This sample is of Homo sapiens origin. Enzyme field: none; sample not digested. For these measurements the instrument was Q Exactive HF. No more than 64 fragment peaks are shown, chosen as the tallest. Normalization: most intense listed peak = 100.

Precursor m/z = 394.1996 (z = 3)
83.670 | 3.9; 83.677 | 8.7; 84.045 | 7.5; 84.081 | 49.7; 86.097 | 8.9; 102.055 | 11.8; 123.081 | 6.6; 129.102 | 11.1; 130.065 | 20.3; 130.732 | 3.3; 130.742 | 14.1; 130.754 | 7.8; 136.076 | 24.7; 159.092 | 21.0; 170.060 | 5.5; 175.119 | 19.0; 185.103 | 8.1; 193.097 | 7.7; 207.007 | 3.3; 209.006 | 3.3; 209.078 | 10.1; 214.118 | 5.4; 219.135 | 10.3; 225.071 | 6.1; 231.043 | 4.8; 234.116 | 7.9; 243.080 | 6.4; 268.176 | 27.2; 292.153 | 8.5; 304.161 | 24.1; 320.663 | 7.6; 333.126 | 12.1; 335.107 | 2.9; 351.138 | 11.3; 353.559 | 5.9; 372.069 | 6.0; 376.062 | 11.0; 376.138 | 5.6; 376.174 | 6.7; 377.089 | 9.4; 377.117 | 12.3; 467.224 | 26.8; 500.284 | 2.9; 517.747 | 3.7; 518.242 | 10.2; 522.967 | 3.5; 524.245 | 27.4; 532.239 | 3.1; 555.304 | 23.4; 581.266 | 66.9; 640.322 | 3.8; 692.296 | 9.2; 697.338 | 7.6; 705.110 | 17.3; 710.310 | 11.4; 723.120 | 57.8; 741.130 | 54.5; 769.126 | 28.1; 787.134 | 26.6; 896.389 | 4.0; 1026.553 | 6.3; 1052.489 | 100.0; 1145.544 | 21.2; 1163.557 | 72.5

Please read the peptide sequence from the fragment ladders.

In neutral form, the 3+ precursor at m/z 394.1996 has a mass of 1179.577 Da.

The y ladder begins at 19.018 (water plus a proton) and is read from the C-terminus:
y1 175.119: +156.101 = R
y2 304.161: +129.042 = E
y3 467.224: +163.063 = Y
y4 524.245: +57.021 = G
y5 581.266: +57.021 = G
y6 710.310: +129.044 = E
y7 896.389: +186.079 = W
y8 1052.489: +156.100 = R
Gap between the last y ion and the whole peptide (MH+): 128.10 = K

This spectrum was matched to KRWEGGYER, which has a computed mass of 1179.579 Da.

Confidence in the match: 0.99
Peaks accounted for:
y1	175.119
y2	304.161
y3	467.224
y3 2+	234.116
y4	524.245
y5	581.266
y6	710.310
y7	896.389
y8	1052.489
y6-H2O	692.296
y8-H2O 2+	517.747
b2-NH3	268.176
b4-NH3 2+	292.153
b5-NH3	640.322
b5-NH3 2+	320.663
b6-NH3	697.338
immonium E-H2O	84.045
immonium K-NH3	84.081
immonium E	102.055
immonium Y	136.076
immonium W	159.092